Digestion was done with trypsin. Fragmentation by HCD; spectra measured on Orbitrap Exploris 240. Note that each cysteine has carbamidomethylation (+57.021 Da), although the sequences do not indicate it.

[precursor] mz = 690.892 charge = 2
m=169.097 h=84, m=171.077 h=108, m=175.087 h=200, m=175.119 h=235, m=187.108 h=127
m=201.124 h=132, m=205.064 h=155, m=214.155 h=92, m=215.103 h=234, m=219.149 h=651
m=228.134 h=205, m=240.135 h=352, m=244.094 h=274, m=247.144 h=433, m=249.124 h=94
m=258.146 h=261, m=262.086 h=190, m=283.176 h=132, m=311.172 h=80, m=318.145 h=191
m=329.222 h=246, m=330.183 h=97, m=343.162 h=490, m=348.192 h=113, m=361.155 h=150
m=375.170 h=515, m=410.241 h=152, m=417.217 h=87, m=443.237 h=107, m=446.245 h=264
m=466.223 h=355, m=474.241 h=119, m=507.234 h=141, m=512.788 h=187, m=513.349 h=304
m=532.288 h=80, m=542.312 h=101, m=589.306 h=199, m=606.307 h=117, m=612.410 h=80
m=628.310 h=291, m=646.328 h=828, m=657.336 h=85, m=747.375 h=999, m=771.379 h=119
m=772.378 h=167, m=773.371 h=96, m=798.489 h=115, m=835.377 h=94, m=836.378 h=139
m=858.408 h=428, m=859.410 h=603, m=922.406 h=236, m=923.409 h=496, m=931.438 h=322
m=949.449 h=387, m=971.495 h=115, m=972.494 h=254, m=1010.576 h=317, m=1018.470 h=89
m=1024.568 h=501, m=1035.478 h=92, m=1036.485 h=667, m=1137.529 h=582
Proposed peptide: LSGVPEADVPGLVK
ID confidence: 90%
Modifications: none
Elemental formula: C62H105N15O20
Share of listed intensity explained: 9%
Cleavages seen: 4 of 13
Measured neutral mass: 1379.769 Da
Annotated peaks:
- 201.124: b2
- 240.135: b3-18
- 258.146: b3
- 512.788: y10^2
- 612.410: y6
- 1024.568: y10
Probably mixed in: VDQLSNDVNAM(ox)R (2+, m/z 689.33): y1 175.119, b2 215.103, b3 343.162, y4 507.234, y5 606.307, y7 835.377, y8 922.406